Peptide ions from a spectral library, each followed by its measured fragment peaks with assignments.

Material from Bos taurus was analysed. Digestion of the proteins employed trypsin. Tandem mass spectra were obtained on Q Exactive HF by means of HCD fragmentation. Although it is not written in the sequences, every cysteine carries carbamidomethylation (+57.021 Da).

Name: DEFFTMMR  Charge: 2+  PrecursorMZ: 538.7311
110.070[12%], 120.081[66%] (F immonium), 147.064[13%], 147.111[11%]
149.045[44%], 150.045[14%], 151.041[16%], 159.113[16%]
167.054[12%], 175.119[38%] (y1), 181.061[16%], 217.082[59%] (a2)
221.084[12%], 223.063[11%], 233.166[14%], 245.076[49%] (b2)
281.051[70%], 283.049[90%], 284.047[13%], 299.062[79%]
301.060[98%], 343.018[16%], 346.974[18%], 361.027[20%]
416.038[16%], 417.035[100%], 437.199[12%] (y3), 487.244[50%]
487.732[12%], 505.101[13%], 508.255[16%], 509.257[38%]
509.743[13%], 517.259[63%], 530.271[19%], 685.313[64%] (y5)
832.381[49%] (y6), 850.347[13%], 891.421[24%], 978.452[58%]
Match confidence: 98%

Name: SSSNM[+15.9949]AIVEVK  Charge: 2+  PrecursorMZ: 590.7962
110.071[13%], 120.081[10%], 129.066[10%], 129.102[33%] (y1-18)
130.086[13%] (y1-17), 147.077[25%] (a2), 147.113[39%] (y1), 157.061[12%] (b2-18)
173.128[9%], 175.071[23%] (b2), 175.118[16%], 201.123[13%] (int. VE-28)
204.134[8%], 226.154[14%], 229.118[9%] (int. VE), 244.096[13%]
244.165[100%], 246.181[43%] (y2), 248.161[9%], 357.212[18%] (y3-18)
375.224[21%] (y3), 391.233[25%], 440.260[20%], 463.252[11%]
474.291[40%] (y4), 478.237[9%], 511.295[10%], 573.353[11%]
587.375[24%] (y5), 639.356[14%], 658.411[39%] (y6), 741.452[12%] (y7-64)
754.384[33%], 805.447[17%] (y7), 855.486[10%] (y8-64), 894.433[9%]
919.494[10%] (y8), 942.527[11%] (y9-64), 1006.519[10%] (y9), 1066.457[17%]
Match confidence: 99%